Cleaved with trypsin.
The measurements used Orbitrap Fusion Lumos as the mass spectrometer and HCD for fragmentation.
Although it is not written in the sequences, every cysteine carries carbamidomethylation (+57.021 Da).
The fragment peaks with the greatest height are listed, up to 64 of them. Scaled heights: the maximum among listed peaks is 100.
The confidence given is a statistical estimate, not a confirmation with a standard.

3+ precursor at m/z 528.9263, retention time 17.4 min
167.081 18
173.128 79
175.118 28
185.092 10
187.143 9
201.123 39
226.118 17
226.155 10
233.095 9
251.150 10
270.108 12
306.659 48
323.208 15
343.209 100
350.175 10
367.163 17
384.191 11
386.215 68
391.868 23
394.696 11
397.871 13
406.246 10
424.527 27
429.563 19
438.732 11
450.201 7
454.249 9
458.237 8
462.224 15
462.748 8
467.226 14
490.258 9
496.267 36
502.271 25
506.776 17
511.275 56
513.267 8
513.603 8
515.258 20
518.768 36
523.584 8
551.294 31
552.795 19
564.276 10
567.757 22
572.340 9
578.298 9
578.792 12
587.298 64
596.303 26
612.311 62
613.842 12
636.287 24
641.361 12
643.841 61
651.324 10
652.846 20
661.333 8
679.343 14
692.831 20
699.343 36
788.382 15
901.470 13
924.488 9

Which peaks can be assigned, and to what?
- a2, 173.128
- y1, 175.118
- b2, 201.123
- y3, 386.215
- b7-17^2, 394.696
- y10^3, 424.527
- y8-98^2, 454.249
- y11^3, 462.224
- prec-98^3, 496.267
- y9-98^2, 518.768
- b10-98^2, 551.294
- y9^2, 567.757
- y10-98^2, 587.298
- y10^2, 636.287
- y11-98^2, 643.841
- y11^2, 692.831

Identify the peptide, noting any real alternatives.
SLLHEQPRGT(ph)PNR
Estimated confidence: almost certain
Could also be: -